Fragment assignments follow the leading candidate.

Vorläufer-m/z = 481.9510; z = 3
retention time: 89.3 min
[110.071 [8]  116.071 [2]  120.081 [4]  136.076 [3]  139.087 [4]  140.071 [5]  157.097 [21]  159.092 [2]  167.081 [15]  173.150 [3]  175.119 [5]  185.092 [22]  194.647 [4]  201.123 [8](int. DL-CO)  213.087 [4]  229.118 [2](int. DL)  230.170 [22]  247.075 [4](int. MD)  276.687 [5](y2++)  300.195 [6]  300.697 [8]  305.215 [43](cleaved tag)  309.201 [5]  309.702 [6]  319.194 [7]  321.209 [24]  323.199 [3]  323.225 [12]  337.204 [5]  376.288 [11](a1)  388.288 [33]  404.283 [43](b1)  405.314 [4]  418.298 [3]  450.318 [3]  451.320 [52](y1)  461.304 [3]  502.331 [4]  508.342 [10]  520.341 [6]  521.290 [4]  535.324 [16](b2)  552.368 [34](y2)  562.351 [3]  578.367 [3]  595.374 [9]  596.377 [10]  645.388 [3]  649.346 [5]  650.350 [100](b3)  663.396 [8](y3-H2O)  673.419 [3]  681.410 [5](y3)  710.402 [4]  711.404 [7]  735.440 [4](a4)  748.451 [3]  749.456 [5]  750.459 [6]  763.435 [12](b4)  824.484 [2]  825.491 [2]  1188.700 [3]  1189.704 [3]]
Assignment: (+304.21)-VMDLETK(+304.21) 99%
Elemental formula: C51[13C]14H112N10[15N]4O19S
Precursor mass error: +0.8 ppm
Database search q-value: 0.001
Source protein: NHL repeat-containing protein 2 (NHLRC2, Q8NBF2)
Species: Homo sapiens
Residues the ladder does not order: none

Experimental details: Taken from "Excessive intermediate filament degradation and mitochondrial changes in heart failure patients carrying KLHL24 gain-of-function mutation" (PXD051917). In terms of species, the sample is from Homo sapiens. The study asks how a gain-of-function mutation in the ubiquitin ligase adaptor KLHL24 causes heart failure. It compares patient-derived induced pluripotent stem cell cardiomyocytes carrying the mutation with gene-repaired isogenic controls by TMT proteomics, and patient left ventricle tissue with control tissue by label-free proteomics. The proteins were cleaved with trypsin. Data were collected with HCD fragmentation on Orbitrap Exploris 480.